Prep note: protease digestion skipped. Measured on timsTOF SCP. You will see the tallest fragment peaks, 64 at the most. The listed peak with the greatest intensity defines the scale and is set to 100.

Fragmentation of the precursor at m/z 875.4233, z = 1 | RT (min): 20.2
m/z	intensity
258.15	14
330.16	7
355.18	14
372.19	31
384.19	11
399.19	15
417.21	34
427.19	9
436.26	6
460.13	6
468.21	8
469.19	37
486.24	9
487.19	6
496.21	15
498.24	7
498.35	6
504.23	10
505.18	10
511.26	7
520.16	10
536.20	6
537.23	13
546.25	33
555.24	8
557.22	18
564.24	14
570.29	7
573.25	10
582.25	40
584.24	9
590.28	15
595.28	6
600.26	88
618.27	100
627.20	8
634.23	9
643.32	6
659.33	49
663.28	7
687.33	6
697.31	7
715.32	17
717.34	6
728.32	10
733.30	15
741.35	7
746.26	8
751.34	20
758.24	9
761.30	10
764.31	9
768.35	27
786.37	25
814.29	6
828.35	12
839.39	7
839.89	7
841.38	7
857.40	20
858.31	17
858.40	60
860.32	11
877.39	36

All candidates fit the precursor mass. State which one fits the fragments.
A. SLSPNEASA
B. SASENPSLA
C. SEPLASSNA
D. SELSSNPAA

D; SELSSNPAA.

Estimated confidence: 85%
Lower-ranked matches: TLDSSNPAA (15%)
Annotation (top candidate):
y3+	258.15
y4+	372.19
y6+	546.25
y7+	659.33
b3+	330.16
b4+	417.21
b5+	504.23
b6+	618.27
b7+	715.32
b8+	786.37
b4-H2O+	399.19
b6-H2O+	600.26
b7-H2O+	697.31
b8-H2O+	768.35
a6+	590.28
a7+	687.33
precursor-H2O+	857.40
precursor-NH3+	858.40